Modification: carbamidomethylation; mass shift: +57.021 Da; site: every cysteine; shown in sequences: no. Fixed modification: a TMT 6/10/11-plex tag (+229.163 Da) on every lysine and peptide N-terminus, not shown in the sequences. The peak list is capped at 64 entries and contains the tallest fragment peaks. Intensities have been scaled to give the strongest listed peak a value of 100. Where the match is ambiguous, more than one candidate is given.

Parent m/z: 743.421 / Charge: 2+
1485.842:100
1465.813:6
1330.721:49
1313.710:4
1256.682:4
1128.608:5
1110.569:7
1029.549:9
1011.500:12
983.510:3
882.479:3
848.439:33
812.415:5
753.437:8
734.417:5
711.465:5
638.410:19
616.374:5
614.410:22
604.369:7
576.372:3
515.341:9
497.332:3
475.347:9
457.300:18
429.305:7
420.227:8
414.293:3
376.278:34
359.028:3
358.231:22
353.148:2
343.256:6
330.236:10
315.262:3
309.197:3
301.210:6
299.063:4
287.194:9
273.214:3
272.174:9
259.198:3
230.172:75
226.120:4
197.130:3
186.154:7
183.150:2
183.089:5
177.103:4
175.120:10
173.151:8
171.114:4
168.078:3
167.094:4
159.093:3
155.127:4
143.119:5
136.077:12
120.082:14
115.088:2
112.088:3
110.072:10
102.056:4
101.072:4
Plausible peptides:
- GAVFEDYVK (near certain, 99%)
PTMs: only the fixed ones
Chemical formula: C64[13C]8H110N12[15N]2O19
Theoretical neutral mass: 1484.8281 Da
Explained intensity: 64%
Bonds covered: 8 of 8
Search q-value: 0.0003
Protein's organism: Cupriavidus necator
Precursor neutral mass: 1484.827 Da
Residues whose order the peaks leave open: none
Ion assignments:
immonium E	102.056
immonium F	120.082
immonium Y	136.077
intact tag	230.172
a1	259.198
b1	287.194
a2	330.236
b2	358.231
y1	376.278
a3	429.305
b3	457.300
y2	475.347
a4	576.372
b4	604.369
y3	638.410
p-H2O(2+)	734.417
y4	753.437
b6	848.439
y5	882.479
a7	983.510
b7	1011.500
y6	1029.549
b8	1110.569
y7	1128.608
p	1485.842

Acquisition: The material is from Cupriavidus necator H16. Sample details: strain: H16; material: cells. Cleavage enzyme: trypsin. What were the spectra measured on? Q Exactive. The peak lists were processed by MaxQuant, which moves fragments of known charge to their 1+ m/z.